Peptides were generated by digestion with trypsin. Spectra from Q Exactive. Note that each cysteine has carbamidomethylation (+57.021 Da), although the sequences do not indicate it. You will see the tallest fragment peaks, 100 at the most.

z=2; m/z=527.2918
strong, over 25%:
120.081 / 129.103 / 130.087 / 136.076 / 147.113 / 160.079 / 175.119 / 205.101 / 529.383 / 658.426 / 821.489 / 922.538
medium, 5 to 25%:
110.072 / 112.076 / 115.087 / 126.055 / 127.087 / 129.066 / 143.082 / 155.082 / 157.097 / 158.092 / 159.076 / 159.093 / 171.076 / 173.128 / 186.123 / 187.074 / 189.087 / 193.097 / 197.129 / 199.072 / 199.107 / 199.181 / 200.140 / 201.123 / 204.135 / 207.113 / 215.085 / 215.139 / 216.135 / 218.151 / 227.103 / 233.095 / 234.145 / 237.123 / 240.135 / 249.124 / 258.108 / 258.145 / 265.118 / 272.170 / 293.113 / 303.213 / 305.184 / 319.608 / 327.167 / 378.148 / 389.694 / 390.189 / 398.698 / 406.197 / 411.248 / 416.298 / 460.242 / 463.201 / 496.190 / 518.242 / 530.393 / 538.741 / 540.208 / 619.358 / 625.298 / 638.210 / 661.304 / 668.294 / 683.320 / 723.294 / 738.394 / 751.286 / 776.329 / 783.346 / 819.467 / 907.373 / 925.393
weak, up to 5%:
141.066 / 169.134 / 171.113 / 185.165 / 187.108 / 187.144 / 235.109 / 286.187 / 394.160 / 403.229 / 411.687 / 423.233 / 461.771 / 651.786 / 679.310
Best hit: MTYELLKR (99%)
Modified residues: none
Molecular formula: C47H80N12O13S
Calculated mass: 1052.5689 Da
Error: +0.2 ppm
Backbone bonds with an ion: 7 of 7
Order taken from the database: none
Annotation:
Y immonium: 136.076
y1-NH3: 158.092
y1: 175.119
a2: 205.101
b2-H2O: 215.085
b2: 233.095
y2-NH3: 286.187
y2: 303.213
b3-H2O: 378.148
int TYE: 394.160
int YEL: 406.197
y6++: 411.248
y3: 416.298
y7++: 461.771
y4: 529.383
y5: 658.426
y6: 821.489
y7: 922.538